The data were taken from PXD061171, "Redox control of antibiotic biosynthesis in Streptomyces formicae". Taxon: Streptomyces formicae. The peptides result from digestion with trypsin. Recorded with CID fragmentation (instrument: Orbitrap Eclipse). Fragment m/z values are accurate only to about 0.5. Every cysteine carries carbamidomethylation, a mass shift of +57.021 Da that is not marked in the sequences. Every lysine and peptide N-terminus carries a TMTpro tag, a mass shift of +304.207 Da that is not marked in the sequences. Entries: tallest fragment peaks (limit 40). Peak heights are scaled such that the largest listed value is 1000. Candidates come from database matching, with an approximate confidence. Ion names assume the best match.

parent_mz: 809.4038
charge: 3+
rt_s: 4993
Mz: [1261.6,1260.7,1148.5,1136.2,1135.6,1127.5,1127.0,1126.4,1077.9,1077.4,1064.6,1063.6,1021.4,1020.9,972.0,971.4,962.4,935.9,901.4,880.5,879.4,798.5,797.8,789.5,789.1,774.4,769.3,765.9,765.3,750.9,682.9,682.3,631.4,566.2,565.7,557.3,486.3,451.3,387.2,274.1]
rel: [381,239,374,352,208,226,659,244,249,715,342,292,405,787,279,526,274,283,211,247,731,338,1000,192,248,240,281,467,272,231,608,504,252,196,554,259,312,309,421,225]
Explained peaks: 274.1 -> y2; 387.2 -> y3; 486.3 -> y4; 557.3 -> y5; 1063.6 -> y9; 774.4 -> y14^2; 879.4 -> b5; 1148.5 -> b8; 682.3 -> b10^2; 935.9 -> b14^2; 971.4 -> b15^2; 1020.9 -> b16^2; 1127.0 -> b18^2; 765.3 -> y14-H2O^2; 962.4 -> b15-H2O^2 or b15-NH3^2; 1077.4 -> b7 or b17^2; 880.5 -> b5 iso1
Best hit: TNEDDPTANTYDDLAVLVR (prob. 0.90)
Modifications: only the fixed ones | Monoisotopic mass: 2425.1934 Da | Matched intensity: 48% | Protein: Cellulosomal protein (KY5_6410c, A0A291QIP1) | Position in protein: 310-328